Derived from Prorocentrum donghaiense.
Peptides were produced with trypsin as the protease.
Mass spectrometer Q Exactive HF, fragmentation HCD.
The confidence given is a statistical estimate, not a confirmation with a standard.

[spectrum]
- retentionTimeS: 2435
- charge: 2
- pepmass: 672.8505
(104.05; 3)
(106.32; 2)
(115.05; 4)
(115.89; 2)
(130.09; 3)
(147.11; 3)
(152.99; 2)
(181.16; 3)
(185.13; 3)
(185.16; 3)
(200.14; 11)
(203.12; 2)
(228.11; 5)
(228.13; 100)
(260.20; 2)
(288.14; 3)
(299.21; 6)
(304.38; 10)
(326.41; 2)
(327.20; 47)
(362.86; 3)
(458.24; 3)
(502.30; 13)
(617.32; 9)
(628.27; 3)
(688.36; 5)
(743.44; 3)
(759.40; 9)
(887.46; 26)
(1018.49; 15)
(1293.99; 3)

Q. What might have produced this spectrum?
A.
1. [Carbamyl]-AIVMGAAADGNALK, probability 90%

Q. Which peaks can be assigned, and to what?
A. {"104.05": "imm(M)", "115.05": "b1+", "130.09": "y1-NH3+", "147.11": "y1+", "185.13": "internal AL", "200.14": "a2+", "228.13": "b2+", "260.20": "y2+", "288.14": "internal VMG", "299.21": "a3+", "327.20": "b3+", "458.24": "b4+", "502.30": "y5+", "617.32": "y6+", "688.36": "y7+", "759.40": "y8+", "887.46": "y10+", "1018.49": "y11+"}

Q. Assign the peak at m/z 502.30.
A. m/z 502.30 is identified as y5+, representing the last 5 residues (GNALK), charge 1+.